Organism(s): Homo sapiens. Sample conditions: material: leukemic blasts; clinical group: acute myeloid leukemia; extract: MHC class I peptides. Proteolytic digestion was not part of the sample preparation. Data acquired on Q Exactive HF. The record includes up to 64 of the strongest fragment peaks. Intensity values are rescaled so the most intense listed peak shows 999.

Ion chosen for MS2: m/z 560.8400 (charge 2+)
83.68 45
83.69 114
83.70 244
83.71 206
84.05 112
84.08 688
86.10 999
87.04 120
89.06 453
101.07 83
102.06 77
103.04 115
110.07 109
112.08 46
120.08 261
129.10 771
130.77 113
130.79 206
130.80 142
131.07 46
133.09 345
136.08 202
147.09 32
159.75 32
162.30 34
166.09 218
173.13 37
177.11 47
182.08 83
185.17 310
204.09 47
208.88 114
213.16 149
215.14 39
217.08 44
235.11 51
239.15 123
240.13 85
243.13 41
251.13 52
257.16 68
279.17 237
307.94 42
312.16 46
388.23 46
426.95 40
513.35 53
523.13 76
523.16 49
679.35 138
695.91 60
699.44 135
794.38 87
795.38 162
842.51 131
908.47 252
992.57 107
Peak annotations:
  166.09 y1
  279.17 y2
  257.16 b2
  513.35 b4
  842.51 b7
  239.15 b2-18
  240.13 b2-17
  84.05 imm(E-18)
  84.08 imm(K-17)
  86.10 imm(L/I)
  101.07 imm(Q)
  102.06 imm(E)
  120.08 imm(F)
Proposed peptides: {"KQKKISELF": "99%"}
Mods: none; Error: +0.2 ppm; Cleavages seen: 4 of 8; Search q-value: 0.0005; Protein's organism: Homo sapiens; Measured neutral mass: 1119.665 Da; Residues whose order the peaks leave open: K1-Q2, I5-E7